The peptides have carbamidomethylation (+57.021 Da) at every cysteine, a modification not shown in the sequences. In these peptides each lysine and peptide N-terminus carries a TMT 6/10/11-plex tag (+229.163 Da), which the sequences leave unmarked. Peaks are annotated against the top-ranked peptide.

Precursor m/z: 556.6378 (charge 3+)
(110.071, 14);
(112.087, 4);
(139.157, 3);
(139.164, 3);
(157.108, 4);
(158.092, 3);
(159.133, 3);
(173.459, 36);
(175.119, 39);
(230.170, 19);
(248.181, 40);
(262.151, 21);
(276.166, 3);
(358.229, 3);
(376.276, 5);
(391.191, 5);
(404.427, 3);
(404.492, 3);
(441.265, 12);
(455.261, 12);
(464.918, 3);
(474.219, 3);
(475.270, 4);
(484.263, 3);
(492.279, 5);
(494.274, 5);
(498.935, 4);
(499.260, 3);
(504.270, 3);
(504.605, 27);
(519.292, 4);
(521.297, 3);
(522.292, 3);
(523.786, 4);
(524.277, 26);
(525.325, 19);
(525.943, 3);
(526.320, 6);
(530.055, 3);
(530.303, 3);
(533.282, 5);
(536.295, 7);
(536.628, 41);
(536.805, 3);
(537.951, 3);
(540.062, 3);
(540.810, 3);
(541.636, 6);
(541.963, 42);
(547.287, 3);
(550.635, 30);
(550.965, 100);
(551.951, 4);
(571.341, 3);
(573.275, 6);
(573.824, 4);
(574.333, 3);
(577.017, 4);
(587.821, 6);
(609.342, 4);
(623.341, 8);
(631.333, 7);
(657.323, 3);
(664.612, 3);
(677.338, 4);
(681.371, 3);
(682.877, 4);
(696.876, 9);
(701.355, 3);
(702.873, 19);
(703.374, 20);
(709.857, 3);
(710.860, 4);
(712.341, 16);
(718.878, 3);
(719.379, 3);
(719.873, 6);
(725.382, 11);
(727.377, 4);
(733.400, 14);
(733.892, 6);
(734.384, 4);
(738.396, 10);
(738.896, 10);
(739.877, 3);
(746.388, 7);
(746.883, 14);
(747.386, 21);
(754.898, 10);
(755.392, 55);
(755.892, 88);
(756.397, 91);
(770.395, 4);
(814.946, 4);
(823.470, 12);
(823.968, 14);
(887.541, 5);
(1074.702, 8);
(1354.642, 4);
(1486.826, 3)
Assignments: {"immonium H": 110.071, "immonium R-NH3": 112.087, "y1-H2O": 157.108, "y1-NH3": 158.092, "y1": 175.119, "cleaved tag": 230.170, "y2": 276.166, "b4++": 455.261, "y4": 494.274, "b5++": 519.292, "precursor-H2O+++": 550.635, "precursor-NH3+++": 550.965, "b6++": 587.821, "b7++": 623.341, "y5": 631.333, "b8++": 696.876, "b9-H2O++": 738.396, "b9-H2O++ isotope": 738.896}
Rank 1: KGNEQHAFTR with a sodium ion in place of a proton (+21.982 Da) (unlocalised)
Probability: 55%
Precursor neutral mass: 1666.892 Da

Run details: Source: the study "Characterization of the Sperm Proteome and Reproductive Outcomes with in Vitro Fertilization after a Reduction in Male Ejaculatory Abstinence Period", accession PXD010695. Taxon: Homo sapiens. Experimental condition: material: sperm from semen; clinical group: normal. Digestion of the proteins employed trypsin. Instrument used: Orbitrap Fusion. Fragmentation used: HCD.